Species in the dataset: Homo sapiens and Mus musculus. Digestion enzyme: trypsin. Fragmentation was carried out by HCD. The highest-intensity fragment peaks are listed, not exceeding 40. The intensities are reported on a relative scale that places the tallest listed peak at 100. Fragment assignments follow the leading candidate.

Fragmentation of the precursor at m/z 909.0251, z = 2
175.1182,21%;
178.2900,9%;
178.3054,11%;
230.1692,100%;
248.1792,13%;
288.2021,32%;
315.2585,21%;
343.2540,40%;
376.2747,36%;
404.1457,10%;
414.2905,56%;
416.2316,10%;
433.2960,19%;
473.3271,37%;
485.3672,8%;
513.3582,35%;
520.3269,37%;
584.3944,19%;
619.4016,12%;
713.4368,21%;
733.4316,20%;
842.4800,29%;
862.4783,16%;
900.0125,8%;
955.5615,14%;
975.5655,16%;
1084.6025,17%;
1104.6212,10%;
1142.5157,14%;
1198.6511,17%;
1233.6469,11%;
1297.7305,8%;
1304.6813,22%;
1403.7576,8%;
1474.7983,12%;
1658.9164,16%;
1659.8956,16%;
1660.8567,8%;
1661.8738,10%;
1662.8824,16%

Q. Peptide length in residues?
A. A total of 13 residues.

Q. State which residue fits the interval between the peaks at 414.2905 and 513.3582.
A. The difference is 99.0677, which corresponds to valine (V), residue mass 99.0684.

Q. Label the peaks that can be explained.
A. 376.27 y1, 433.30 y2, 520.33 y3, 619.40 y4, 733.43 y5, 862.48 y6, 975.57 y7, 1104.62 y8, 1233.65 y9, 1304.68 y10, 1403.76 y11, 1474.80 y12, 343.25 b1, 414.29 b2, 513.36 b3, 584.39 b4, 713.44 b5, 842.48 b6, 955.56 b7, 1084.60 b8, 1198.65 b9, 1297.73 b10, 315.26 a1, 485.37 a3, 900.01 prec-H2O++, 230.17 intact tag

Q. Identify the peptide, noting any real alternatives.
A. (tmt)-LAVAEELENVSGK(tmt), probability 99%

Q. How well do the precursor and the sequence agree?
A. The calculated value is m/z 909.0247, and the resulting error is +0.5 ppm.